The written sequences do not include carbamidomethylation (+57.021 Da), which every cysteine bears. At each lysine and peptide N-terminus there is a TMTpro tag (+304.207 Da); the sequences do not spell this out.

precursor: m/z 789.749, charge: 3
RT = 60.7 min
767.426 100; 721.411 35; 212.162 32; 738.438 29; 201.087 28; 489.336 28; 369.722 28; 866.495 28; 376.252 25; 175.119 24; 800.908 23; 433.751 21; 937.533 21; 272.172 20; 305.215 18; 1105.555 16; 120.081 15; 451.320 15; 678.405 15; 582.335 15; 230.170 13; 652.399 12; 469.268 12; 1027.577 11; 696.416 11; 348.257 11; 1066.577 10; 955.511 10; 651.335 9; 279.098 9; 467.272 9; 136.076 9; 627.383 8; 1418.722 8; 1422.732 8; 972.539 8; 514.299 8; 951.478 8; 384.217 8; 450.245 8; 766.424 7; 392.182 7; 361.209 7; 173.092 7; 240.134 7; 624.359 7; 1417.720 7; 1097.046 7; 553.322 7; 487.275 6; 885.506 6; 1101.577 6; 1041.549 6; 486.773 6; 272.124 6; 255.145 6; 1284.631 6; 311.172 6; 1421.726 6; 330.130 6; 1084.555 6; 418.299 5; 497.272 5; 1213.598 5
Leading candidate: ALYDVAEAEESFPAAARPR, firm
Modified residues: only the fixed ones
Molecular formula: C99[13C]7H164N26[15N]2O33
Monoisotopic mass: 2366.2191 Da
Protein's organism: Rattus norvegicus
Precursor neutral mass: 2366.225 Da
Order not fixed by the main ion series: A8-E9, P13-R17
Matched peaks:
  767.43 b4
  721.41 y7-NH3
  738.44 y7
  201.09 int AE
  489.34 b2
  369.72 y7++
  866.50 b5
  376.25 b1
  175.12 y1
  800.91 y15++
  937.53 b6
  272.17 y2
  305.22 intact tag
  120.08 imm. F
  652.40 b3
  348.26 a1
  1066.58 b7
  955.51 y9-NH3
  651.34 y12++
  279.10 int YD
  467.27 int PAAAR
  136.08 imm. Y
  972.54 y9
  392.18 int LYD
  361.21 y7-NH3++
  173.09 int AE-CO
  240.13 int PAA
  624.36 y6-NH3
  553.32 y5-NH3
  487.28 y9++ 13C
  885.51 y8
  1101.58 y10
  486.77 y9++
  272.12 int AEA
  255.15 y2-NH3
  1284.63 y12-NH3
  311.17 int PAAA
  330.13 int EAE
  1084.56 y10-NH3
  1213.60 y11-NH3

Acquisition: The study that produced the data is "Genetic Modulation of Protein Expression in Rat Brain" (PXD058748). Source organism: Rattus norvegicus. Experimental condition: material: whole brain. Proteins were cut into peptides with trypsin. Instrument: Orbitrap Fusion, HCD.